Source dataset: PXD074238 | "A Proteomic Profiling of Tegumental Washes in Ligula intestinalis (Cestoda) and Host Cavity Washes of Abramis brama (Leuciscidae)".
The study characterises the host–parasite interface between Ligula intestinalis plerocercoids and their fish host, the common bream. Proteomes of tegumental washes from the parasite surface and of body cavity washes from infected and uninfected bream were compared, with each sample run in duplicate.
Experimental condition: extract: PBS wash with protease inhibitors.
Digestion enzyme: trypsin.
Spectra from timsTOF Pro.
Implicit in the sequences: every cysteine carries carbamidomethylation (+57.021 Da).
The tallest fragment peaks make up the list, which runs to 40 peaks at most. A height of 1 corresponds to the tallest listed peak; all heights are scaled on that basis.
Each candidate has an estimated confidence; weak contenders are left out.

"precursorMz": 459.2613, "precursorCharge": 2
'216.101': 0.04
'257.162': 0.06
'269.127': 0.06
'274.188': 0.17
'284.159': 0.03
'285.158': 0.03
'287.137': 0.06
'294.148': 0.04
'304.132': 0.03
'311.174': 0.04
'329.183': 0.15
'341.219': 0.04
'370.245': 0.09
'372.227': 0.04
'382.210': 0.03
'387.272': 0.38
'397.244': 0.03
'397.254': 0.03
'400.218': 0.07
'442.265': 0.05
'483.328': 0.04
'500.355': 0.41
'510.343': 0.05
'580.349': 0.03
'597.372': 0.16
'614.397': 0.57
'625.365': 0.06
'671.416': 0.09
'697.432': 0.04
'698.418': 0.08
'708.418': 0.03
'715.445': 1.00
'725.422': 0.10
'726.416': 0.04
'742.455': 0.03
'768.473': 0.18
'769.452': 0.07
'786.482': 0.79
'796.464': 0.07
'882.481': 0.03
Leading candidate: MATNLIVR (99%)
Precursor mass error: -9.1 ppm | Share of listed intensity explained: 83% | Bond coverage: 6 of 7 | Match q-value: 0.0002 | Neutral mass: 916.508 Da
Fragment assignments: y2-NH3 = 257.162, y2 = 274.188, internal-ATN = 287.137, b3 = 304.132, internal-TNL = 329.183, internal-NLI = 341.219, y3-NH3 = 370.245, y3 = 387.272, internal-ATNL = 400.218, internal-TNLI = 442.265, y4-NH3 = 483.328, y4 = 500.355, y5-NH3 = 597.372, y5 = 614.397, y6-H2O = 697.432, y6-NH3 = 698.418, y6 = 715.445, y7-H2O = 768.473, y7-NH3 = 769.452, y7 = 786.482